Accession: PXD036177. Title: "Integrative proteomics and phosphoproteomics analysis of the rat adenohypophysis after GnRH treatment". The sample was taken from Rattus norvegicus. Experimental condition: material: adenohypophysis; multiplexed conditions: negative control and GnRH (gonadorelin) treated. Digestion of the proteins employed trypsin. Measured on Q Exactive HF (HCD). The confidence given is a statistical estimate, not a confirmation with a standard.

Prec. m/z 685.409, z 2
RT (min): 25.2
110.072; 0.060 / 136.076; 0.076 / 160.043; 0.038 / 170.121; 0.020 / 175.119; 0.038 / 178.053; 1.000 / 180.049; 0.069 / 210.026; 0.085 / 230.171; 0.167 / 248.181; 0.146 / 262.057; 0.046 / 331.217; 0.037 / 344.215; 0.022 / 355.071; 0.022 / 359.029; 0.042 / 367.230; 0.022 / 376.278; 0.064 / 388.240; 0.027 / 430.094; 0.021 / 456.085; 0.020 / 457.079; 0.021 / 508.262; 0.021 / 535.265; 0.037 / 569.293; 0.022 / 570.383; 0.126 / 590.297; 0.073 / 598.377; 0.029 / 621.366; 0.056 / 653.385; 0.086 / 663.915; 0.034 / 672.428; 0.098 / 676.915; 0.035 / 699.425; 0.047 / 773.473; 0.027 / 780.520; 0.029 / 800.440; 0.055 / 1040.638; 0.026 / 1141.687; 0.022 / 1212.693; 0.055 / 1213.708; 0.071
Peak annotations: y1 +K[TMT6plex] = 376.28, y3 +PP = 570.38, y5 +PL = 780.52, b4 = 590.30, b6 +PL = 800.44, cleaved tag = 230.17
Top hit: [TMT6plex]-SSGEPLPPK[TMT6plex]
Confidence: 0.90
PTMs: a TMT 6/10/11-plex tag on the N-terminus and a TMT 6/10/11-plex tag on K9
Elemental formula: C56[13C]8H106N12[15N]2O18
Calculated monoisotopic mass: 1368.8019 Da
Share of listed intensity explained: 17%
Cleavages seen: 3 of 8
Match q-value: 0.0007
Precursor neutral mass: 1368.803 Da
Stretches of unproven order: S1-E4, P5-L6
Likely interfering peptide: [TMT6plex]-TGPITPQAK[TMT6plex], 2+, precursor 685.93. Ions: b2 = 388.24, b4 = 598.38, y4 = 672.43, b5 = 699.43, y5 = 773.47, y8 = 1040.64